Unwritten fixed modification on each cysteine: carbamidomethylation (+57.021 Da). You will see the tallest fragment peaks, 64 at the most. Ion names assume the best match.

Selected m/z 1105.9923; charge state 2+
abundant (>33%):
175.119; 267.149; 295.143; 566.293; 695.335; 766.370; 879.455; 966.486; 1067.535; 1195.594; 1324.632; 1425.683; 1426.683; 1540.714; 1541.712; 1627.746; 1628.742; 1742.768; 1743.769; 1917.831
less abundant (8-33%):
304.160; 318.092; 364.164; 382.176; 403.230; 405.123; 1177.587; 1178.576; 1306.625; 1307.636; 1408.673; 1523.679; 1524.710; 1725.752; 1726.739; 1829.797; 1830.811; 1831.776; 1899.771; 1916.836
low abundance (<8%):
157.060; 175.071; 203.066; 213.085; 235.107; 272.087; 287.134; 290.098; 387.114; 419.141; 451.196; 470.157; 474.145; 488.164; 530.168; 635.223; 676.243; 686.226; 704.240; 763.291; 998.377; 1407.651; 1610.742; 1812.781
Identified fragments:
175.12	y1
304.16	y2
403.23	y3
566.29	y4
695.34	y5
766.37	y6
879.46	y7
966.49	y8
1067.54	y9
1195.59	y10
1324.63	y11
1425.68	y12
1540.71	y13
1627.75	y14
1742.77	y15
1829.80	y16
1916.84	y17
295.14	b2
382.18	b3
287.13	y2-NH3
1177.59	y10-H2O
1178.58	y10-NH3
1306.63	y11-H2O
1523.68	y13-NH3
1725.75	y15-NH3
1812.78	y16-NH3
364.16	b3-H2O
451.20	b4-H2O
998.38	b9-H2O
267.15	a2
157.06	internal SS-H2O
175.07	internal SS
203.07	internal SN[Deamidated]
235.11	internal FS
272.09	internal SSN[Deamidated]-H2O
290.10	internal SSN[Deamidated]
318.09	internal N[Deamidated]SD
405.12	internal SN[Deamidated]SD
419.14	internal N[Deamidated]SDT
1307.64	y11-H2O M+1
1426.68	y12 M+1
1541.71	y13 M+1
1628.74	y14 M+1
1743.77	y15 M+1
1830.81	y16 M+1
1917.83	y17 M+1
Interpretation: FFSSN[Deamidated]SDTEQTSLAEYVER (confidence 0.95)
Modified residues: deamidation on N5; Chemical formula: C95H139N23O38; Theoretical neutral mass: 2209.9651 Da; Precursor mass error: +2.2 ppm; Cleavages seen: 17 of 18; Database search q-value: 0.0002; From protein: HSP90B (MEDL_30224, A0A8S3SEB5); Species: Mytilus edulis; Measured neutral mass: 2209.970 Da

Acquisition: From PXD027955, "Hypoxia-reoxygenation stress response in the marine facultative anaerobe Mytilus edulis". Origin (species): Mytilus edulis. Peptides were produced with trypsin as the protease. Spectra from Q Exactive.